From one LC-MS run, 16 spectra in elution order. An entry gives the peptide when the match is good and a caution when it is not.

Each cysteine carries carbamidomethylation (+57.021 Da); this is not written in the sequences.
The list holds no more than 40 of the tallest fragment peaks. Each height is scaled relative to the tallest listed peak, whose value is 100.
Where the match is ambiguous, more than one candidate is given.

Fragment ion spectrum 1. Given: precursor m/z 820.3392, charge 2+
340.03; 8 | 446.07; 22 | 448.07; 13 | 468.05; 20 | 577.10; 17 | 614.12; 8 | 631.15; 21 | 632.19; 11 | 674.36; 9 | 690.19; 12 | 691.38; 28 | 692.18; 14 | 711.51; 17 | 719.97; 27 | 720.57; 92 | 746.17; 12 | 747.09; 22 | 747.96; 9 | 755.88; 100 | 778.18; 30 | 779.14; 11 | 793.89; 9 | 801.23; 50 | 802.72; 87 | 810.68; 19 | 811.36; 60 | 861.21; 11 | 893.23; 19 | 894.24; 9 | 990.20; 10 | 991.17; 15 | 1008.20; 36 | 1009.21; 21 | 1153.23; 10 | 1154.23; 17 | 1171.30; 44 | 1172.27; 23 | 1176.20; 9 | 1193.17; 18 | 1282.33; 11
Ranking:
1. GAAGTQ[-17.0265]YDDSNMGQNK (75%)
Ions assigned: {"y13++": 720.57, "precursor-H2O++": 811.36, "y10": 1171.30, "y9": 1008.20, "y7": 778.18, "y10 iso1": 1172.27, "b8": 747.09, "y4": 446.07, "y9 iso1": 1009.21, "y8": 893.23, "y5": 577.10, "y11": 1282.33, "y7 iso1": 779.14, "y9-H2O": 990.20, "b12-H2O": 1176.20, "y8 iso1": 894.24, "b8 iso1": 747.96, "b7-H2O": 614.12, "b5-H2O": 340.03}

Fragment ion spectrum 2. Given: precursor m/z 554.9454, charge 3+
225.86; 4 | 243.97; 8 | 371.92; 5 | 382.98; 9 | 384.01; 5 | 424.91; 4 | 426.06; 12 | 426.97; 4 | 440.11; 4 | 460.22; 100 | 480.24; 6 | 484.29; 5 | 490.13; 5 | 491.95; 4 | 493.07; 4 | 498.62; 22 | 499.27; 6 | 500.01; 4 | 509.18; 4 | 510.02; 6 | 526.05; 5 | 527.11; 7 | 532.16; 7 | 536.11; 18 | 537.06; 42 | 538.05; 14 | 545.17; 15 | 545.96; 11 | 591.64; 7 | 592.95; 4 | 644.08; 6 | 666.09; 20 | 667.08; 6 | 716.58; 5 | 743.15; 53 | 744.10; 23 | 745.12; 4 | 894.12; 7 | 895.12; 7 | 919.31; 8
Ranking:
1. IRNEMVPGVEGGM[+15.9949]TR as its M+1 isotope (99%)
Formula: C67H116N22O23S2; Theoretical neutral mass: 1660.8025 Da; Organism: Escherichia coli
Ions assigned: {"y9++": 460.22, "b6": 743.15, "y5": 537.06, "b9++": 498.62, "y6": 666.09, "y5 iso1": 538.05, "y7++": 382.98, "y9": 919.31, "b11++": 591.64, "b5": 644.08, "y6 iso1": 667.08, "y4": 480.24}

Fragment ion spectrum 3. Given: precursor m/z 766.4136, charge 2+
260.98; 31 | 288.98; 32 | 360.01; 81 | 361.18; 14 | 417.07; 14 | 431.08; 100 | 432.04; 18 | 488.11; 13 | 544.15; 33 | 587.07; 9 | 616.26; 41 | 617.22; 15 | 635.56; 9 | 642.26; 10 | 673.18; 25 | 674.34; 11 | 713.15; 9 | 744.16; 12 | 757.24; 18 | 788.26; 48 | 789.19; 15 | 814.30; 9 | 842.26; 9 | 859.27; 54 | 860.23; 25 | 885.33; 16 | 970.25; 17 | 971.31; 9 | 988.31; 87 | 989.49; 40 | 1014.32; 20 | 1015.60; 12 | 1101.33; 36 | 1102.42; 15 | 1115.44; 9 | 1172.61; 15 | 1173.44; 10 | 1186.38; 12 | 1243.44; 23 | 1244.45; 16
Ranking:
1. [+26.0157]-VYAAIEAGDKAAAQK (90%)
Theoretical neutral mass: 1530.8042 Da; Organism: Escherichia coli
Ions assigned: {"b4": 431.08, "y10": 988.31, "b3": 360.01, "y9": 859.27, "y8": 788.26, "y6": 616.26, "y10 iso1": 989.49, "y11": 1101.33, "b5": 544.15, "b2": 288.98, "a2": 260.98, "b6": 673.18, "y9 iso1": 860.23, "y13": 1243.44, "precursor-H2O++": 757.24, "b4 iso1": 432.04, "y10-H2O": 970.25, "y13 iso1": 1244.45, "y8 iso1": 789.19, "y6 iso1": 617.22, "y12": 1172.61, "y11 iso1": 1102.42, "y4": 417.07, "b3 iso1": 361.18, "y5": 488.11, "b12": 1186.38, "b7": 744.16, "b6 iso1": 674.34, "y12 iso1": 1173.44, "y7-H2O": 713.15, "b11": 1115.44, "y9-NH3": 842.26}

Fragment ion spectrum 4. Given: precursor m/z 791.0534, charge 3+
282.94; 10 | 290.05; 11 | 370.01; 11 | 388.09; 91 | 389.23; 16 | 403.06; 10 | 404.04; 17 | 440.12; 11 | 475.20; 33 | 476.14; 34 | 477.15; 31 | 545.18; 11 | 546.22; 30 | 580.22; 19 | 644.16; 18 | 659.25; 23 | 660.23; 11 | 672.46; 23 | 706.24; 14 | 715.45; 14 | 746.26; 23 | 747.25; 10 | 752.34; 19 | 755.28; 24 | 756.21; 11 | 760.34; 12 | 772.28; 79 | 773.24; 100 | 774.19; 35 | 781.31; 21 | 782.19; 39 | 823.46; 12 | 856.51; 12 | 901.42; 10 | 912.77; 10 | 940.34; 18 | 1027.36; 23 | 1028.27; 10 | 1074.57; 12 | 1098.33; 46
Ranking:
1. DPDALKNWSPESNQEIAATQR as its M+1 isotope (90%)
Formula: C100H156N30O37; Theoretical neutral mass: 2369.1248 Da; Organism: Escherichia coli
Ions assigned: {"b20++": 1098.33, "y4": 475.20, "y5": 546.22, "b9": 1027.36, "y12++": 672.46, "y6": 659.25, "y20+++": 752.34, "b8": 940.34, "y3": 404.04, "b15++": 856.51, "y6 iso1": 660.23, "b16++": 912.77, "b9 iso1": 1028.27}

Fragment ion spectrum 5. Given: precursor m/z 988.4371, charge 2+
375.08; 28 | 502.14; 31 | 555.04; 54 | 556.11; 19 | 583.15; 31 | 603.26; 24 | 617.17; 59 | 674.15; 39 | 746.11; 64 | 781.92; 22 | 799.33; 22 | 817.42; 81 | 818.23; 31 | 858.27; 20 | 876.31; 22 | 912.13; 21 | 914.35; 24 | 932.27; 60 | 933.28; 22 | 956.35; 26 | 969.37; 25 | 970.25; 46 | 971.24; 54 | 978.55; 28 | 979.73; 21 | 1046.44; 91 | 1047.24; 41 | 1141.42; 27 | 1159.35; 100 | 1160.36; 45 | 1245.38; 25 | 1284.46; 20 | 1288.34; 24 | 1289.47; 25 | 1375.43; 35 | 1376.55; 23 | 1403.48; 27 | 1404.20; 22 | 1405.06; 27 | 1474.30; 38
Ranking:
1. EIGN[-17.0265]GFSELNDAEDQAQR (60%)
Ions assigned: {"y10 or b11": 1159.35, "y9": 1046.44, "y7 or b8": 817.42, "y6": 746.11, "y8": 932.27, "y5": 617.17, "y9 iso1": 1047.24, "b14": 1474.30, "y12": 1375.43, "b6-H2O": 583.15, "y4": 502.14, "b11-H2O or y10-H2O": 1141.42, "y8-H2O": 914.35, "y11": 1288.34, "y12 iso1": 1376.55, "y8 iso1": 933.28, "b8-H2O or y7-H2O": 799.33, "b9-H2O": 912.13, "y16-H2O++": 858.27}

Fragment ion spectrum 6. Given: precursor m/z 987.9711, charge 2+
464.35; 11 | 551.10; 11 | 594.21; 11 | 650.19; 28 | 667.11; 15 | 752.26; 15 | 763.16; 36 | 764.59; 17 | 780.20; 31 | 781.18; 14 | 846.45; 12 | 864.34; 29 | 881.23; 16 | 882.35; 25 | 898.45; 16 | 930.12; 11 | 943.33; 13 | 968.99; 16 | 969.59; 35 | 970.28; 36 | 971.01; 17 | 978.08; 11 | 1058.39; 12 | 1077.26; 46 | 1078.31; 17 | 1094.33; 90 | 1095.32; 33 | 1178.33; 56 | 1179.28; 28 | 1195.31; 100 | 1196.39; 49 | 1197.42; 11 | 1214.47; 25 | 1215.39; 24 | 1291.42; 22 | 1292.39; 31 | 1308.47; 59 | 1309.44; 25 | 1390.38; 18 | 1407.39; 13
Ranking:
1. GEN[-17.0265]GNLVITPDGNVMYNGK (30%)
2. GENGN[-17.0265]LVITPDGNVMYNGK (5%)
Ions assigned (first sequence): {"y11": 1195.31, "y10": 1094.33, "y12": 1308.47, "y11 iso1": 1196.39, "b8-NH3": 763.16, "y10 iso1": 1095.32, "b8": 780.20, "y8-H2O or b9-NH3": 864.34, "b7-NH3": 650.19, "y12 iso1": 1309.44, "y8": 882.35, "y12-NH3": 1291.42, "b9": 881.23, "b7": 667.11, "a8": 752.26, "b8 iso1": 781.18, "y13": 1407.39, "y16++": 846.45, "y5-H2O": 594.21, "b6-NH3": 551.10}

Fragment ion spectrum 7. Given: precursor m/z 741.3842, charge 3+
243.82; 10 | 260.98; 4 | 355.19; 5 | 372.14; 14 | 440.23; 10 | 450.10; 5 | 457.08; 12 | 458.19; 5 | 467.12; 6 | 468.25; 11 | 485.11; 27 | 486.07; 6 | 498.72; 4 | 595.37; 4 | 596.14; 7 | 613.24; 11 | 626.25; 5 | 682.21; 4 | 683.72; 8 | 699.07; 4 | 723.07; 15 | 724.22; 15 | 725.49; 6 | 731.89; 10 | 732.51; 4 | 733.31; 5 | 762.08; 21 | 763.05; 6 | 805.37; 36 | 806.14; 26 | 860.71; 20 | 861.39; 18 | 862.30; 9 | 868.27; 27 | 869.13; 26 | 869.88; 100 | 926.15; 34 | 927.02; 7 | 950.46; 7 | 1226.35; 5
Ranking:
1. AGDQIQSGVDAAIKPGN[-17.0265]TLPMR (30%)
Ions assigned: {"y17++": 869.88, "y16++": 805.37, "y18++": 926.15, "y8": 868.27, "b5": 485.11, "y15++": 762.08, "y17-H2O++ or y17-NH3++": 860.71, "b4": 372.14, "a5": 457.08, "b6": 613.24, "b5-NH3": 468.25, "b3": 243.82, "y13++": 683.72, "b6-NH3": 596.14, "b5-H2O": 467.12, "b5 iso1": 486.07, "y12++": 626.25, "y14++": 733.31, "b13": 1226.35, "y9++": 498.72, "b7-H2O": 682.21}

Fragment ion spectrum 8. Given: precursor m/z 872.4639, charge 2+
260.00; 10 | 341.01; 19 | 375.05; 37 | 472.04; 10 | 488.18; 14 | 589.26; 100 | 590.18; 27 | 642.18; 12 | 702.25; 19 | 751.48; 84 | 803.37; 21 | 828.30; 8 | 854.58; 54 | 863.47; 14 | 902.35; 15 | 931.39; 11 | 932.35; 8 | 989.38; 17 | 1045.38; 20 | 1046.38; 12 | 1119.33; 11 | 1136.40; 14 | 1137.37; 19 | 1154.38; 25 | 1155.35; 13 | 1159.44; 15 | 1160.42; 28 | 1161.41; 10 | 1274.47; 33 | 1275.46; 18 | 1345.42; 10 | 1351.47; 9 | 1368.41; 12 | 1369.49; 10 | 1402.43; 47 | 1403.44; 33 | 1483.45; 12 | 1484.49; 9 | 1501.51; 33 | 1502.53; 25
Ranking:
1. IQ[+0.9840]VGANDNQTITIDLK (50%)
2. IQVGAN[+0.9840]DNQTITIDLK (25%)
3. IQVGANDN[+0.9840]QTITIDLK (10%)
Organism: Escherichia coli
Ions assigned (first sequence): {"y5": 589.26, "y14++": 751.48, "y13": 1402.43, "y3": 375.05, "y13 iso1": 1403.44, "y11": 1274.47, "y14": 1501.51, "y10": 1160.42, "y5 iso1": 590.18, "y14 iso1": 1502.53, "y7": 803.37, "y9": 1045.38, "y6": 702.25, "b11-H2O": 1137.37, "y11 iso1": 1275.46, "precursor-H2O++": 863.47, "y4": 488.18, "y9 iso1": 1046.38, "y8": 931.39, "y10 iso1": 1161.41, "y12": 1345.42, "y2": 260.00, "b13-H2O": 1351.47, "y8 iso1": 932.35}

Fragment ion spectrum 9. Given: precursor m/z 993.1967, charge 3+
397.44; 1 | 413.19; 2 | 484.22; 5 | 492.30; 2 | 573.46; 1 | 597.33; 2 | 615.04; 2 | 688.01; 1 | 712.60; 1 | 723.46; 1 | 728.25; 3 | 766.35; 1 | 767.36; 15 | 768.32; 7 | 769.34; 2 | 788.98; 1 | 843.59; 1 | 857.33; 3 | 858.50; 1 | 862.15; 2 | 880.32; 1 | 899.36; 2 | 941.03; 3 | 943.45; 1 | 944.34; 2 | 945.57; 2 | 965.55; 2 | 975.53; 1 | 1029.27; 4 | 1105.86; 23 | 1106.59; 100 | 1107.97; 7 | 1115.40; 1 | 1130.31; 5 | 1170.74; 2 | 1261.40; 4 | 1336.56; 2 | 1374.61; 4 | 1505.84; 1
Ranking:
1. LDSM[+15.9949]INDLLVMSRNQQKNALVSETIK as its M+1 isotope (30%)
2. LDSMINDLLVM[+15.9949]SRNQQKNALVSETIK as its M+1 isotope (15%)
Ions assigned (first sequence): {"b11": 1261.40, "y24++": 1374.61}

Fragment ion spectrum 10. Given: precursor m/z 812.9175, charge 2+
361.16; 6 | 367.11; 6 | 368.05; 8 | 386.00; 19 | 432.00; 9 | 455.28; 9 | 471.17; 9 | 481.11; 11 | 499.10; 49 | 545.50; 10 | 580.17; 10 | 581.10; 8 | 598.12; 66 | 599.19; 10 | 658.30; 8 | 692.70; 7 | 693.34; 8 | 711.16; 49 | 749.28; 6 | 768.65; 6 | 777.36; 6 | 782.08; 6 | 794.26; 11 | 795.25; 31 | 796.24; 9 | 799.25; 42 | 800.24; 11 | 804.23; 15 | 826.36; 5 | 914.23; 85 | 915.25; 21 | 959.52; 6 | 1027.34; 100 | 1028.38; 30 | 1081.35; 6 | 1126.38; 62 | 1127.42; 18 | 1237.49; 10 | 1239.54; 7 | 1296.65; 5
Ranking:
1. [+26.0157]-SNTGLVIDPYFSGTK (35%)
Ions assigned: {"y9": 1027.34, "y8": 914.23, "b6": 598.12, "y10": 1126.38, "b5": 499.10, "b7": 711.16, "y7": 799.25, "y9 iso1": 1028.38, "y8 iso1": 915.25, "b4": 386.00, "y10 iso1": 1127.42, "y7 iso1": 800.24, "b5-H2O": 481.11, "b6-H2O": 580.17, "b6 iso1": 599.19, "a5": 471.17, "b4-H2O": 368.05, "b7-H2O": 693.34, "y11": 1239.54, "y7-NH3": 782.08, "y12": 1296.65, "b8": 826.36}

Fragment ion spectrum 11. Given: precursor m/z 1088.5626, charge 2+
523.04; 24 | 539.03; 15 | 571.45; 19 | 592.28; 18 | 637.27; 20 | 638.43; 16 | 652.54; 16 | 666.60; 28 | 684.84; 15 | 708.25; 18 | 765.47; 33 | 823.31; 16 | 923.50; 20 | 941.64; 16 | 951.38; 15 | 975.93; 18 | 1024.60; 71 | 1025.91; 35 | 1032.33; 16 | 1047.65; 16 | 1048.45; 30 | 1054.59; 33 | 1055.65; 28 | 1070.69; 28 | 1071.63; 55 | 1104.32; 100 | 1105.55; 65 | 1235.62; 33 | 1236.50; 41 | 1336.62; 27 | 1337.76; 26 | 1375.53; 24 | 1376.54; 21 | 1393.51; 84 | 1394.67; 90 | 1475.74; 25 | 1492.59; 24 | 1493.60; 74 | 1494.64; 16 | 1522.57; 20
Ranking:
1. IITIGSVVGTMGN[-17.0265]GGQANYAAAK (55%)
2. IITIGSVVGTMGNGGQ[-17.0265]ANYAAAK (10%)
Ions assigned (first sequence): {"y12": 1104.32, "y15 iso1": 1394.67, "y15": 1393.51, "b11-H2O": 1054.59, "b8-H2O": 765.47, "y13": 1235.62, "b11-H2O iso1": 1055.65, "y14": 1336.62, "y14 iso1": 1337.76, "y5": 523.04, "y15-H2O": 1375.53, "y16": 1492.59, "y15-H2O iso1": 1376.54, "b10-H2O": 923.50, "y6": 637.27, "b17-NH3": 1522.57, "y7": 708.25, "b10": 941.64}

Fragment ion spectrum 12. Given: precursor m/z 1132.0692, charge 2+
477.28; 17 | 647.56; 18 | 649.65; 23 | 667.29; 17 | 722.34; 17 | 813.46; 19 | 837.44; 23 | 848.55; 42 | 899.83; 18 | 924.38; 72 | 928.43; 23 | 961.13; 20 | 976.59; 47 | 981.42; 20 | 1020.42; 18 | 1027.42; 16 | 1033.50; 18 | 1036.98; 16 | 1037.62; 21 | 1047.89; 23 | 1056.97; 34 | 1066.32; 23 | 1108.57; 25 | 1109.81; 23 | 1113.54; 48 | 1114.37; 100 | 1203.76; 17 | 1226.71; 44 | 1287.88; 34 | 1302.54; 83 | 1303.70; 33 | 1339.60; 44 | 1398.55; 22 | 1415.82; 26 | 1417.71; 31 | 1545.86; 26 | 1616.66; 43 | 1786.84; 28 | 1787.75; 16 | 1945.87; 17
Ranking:
1. [+26.0157]-VIGTATSENGAQAISDYLGANGK (40%)
Ions assigned: {"y9": 924.38, "b13": 1226.71, "b14": 1339.60, "y11": 1108.57, "a10": 928.43, "y8": 837.44, "y10": 1037.62, "y10-NH3": 1020.42, "y7": 722.34, "b20": 1945.87, "b11": 1027.42}

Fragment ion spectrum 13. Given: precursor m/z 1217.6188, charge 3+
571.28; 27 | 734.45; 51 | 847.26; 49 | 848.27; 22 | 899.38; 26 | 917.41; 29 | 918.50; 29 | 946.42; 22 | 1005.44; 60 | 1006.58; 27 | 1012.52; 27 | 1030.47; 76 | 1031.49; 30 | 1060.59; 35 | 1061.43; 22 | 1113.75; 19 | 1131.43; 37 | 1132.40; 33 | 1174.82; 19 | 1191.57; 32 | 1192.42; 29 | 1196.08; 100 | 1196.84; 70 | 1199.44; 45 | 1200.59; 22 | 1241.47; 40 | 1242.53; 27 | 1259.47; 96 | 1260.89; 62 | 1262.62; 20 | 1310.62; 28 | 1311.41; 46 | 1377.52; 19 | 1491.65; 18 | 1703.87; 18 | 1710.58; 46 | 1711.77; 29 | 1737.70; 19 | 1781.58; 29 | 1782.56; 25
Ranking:
1. EKWTSTAIITQPDVGQIAGYNNAMNVIYGQAAPK as its M+1 isotope (40%)
2. EKWTSTAIITQPDVGQIAGYNN[+0.9840]AMNVIYGQAAPK (35%)
3. EKWTSTAIITQPDVGQIAGYN[+0.9840]NAMNVIYGQAAPK (10%)
Organism: Escherichia coli
Ions assigned (first sequence): {"y23++": 1196.08, "b11": 1259.47, "b9": 1030.47, "y7": 734.45, "y8": 847.26, "y16": 1710.58, "b11-H2O": 1241.47, "b10": 1131.43, "y10": 1060.59, "b10 iso1": 1132.40, "y11": 1191.57, "b9 iso1": 1031.49, "y17": 1781.58, "y11 iso1": 1192.42, "b8": 917.41, "y16 iso1": 1711.77, "y25++": 1310.62, "y6": 571.28, "b8-H2O": 899.38, "y17 iso1": 1782.56, "y10 iso1": 1061.43, "y8 iso1": 848.27, "y9": 946.42, "y12": 1262.62, "b16-H2O": 1737.70, "b32++": 1703.87}

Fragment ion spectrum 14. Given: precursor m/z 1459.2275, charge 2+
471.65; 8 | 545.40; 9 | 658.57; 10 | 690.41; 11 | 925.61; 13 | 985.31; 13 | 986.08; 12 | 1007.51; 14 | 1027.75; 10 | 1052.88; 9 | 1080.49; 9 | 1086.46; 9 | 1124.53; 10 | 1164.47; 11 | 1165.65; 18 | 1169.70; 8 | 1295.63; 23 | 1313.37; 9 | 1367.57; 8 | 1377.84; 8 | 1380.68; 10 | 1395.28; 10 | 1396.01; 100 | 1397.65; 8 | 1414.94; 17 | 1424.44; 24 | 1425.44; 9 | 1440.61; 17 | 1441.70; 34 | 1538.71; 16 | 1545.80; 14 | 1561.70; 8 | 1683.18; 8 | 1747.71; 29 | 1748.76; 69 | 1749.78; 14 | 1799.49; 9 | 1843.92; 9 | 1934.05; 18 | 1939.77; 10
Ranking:
1. LVEEGAQVSAGQPILEMDLDYLNANAR as its M+1 isotope (20%)
2. LVEEGAQVSAGQ[+0.9840]PILEMDLDYLNANAR (10%)
3. LVEEGAQVSAGQPILEMDLDYLN[+0.9840]ANAR (5%)
Ions assigned (first sequence): {"y15": 1747.71, "y12": 1424.44, "y11": 1295.63, "y10": 1164.47, "y6": 658.57, "y20-H2O++": 1086.46, "y5": 545.40, "y12 iso1": 1425.44, "b12": 1169.70}

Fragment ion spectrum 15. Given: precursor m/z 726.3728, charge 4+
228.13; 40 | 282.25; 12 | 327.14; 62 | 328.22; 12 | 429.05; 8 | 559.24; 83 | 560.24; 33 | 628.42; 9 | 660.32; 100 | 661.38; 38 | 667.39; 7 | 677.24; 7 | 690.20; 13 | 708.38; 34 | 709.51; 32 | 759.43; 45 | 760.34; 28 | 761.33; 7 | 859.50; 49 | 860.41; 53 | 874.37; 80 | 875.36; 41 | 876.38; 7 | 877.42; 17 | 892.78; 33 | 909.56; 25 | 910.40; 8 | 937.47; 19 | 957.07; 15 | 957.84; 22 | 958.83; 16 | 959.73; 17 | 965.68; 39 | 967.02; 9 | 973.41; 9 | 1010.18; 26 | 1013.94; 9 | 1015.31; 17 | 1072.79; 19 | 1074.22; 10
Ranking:
1. LNVPENPIIPYIEGDGIGVDVTPAMLK plus a calcium ion in place of two protons (+37.947 Da), site not determined (40%)
Ions assigned: {"y6": 660.32, "y5": 559.24, "y8": 874.37, "b3": 327.14, "b8-NH3": 860.41, "y7": 759.43, "y8 iso1": 875.36, "b2": 228.13, "b18++": 965.68, "y6 iso1": 661.38, "y5 iso1": 560.24, "y7 iso1": 760.34, "b20++": 1072.79, "b8": 877.42, "b19++": 1015.31, "y18++": 957.07, "y19++": 1013.94, "y9": 973.41, "y13++": 677.24, "b6": 667.39}

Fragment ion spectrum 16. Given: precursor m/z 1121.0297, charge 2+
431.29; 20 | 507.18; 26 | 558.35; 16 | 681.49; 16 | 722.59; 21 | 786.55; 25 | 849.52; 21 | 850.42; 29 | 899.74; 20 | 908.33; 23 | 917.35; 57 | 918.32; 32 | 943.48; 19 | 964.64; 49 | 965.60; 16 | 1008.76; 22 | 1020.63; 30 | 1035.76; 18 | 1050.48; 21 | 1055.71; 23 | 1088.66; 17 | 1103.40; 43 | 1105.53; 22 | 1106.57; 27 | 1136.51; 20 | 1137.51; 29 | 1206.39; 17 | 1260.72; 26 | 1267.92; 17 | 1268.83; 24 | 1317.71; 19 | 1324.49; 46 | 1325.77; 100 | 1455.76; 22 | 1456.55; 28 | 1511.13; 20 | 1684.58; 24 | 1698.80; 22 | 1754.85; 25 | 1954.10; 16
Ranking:
1. YN[-17.0265]GILNQMGMTADQYAQALR (45%)
2. YNGILN[-17.0265]QMGMTADQYAQALR (20%)
Ions assigned (first sequence): {"b8": 917.35, "y8": 964.64, "y12": 1324.49, "b8 iso1": 918.32, "b12-NH3": 1260.72, "b16": 1754.85, "b7": 786.55, "b10": 1105.53, "y13": 1455.76, "y7": 849.52, "y10": 1136.51, "b4": 431.29, "y9": 1035.76, "b11": 1206.39, "b10-NH3": 1088.66, "y11": 1267.92, "b18": 1954.10, "y8 iso1": 965.60, "y5": 558.35}

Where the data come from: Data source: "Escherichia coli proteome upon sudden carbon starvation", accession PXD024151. Organism: Escherichia coli. Conditions of this sample: material: cells. Peptides were produced with trypsin as the protease. The spectra come from LTQ Orbitrap Elite, and fragmentation was by CID. Expect fragment mass errors of up to 0.5 m/z.